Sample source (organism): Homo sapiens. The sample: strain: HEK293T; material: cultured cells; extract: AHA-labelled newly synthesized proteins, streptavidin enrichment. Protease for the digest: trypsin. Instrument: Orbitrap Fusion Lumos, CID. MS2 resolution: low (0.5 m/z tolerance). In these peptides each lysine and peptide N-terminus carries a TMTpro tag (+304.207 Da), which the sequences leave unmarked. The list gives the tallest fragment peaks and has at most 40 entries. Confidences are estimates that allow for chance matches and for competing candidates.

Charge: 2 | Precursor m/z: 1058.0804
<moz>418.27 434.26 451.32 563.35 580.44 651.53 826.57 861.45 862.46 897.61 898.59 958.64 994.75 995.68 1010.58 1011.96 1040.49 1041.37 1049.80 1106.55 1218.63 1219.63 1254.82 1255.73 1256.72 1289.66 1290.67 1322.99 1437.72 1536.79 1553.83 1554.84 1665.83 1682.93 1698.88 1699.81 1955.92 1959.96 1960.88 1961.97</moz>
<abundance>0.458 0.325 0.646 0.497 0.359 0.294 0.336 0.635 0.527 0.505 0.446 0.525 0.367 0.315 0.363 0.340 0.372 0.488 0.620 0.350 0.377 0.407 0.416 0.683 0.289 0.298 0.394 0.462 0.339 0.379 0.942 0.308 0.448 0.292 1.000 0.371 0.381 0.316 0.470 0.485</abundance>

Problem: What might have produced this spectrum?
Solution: EEPSNPFLAFVEK
How sure: 0.99

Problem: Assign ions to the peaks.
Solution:
ion	m/z
y1	451.32
y2	580.44
y4	826.57
y5	897.61
y6	1010.58
y8	1254.82
b1	434.26
b2	563.35
b5	861.45
b6	958.64
b8	1218.63
b9	1289.66

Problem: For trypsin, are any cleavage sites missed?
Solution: No.

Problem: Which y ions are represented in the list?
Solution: y1, y2, y4, y5, y6 and y8.

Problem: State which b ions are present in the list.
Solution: b1, b2, b5, b6, b8 and b9.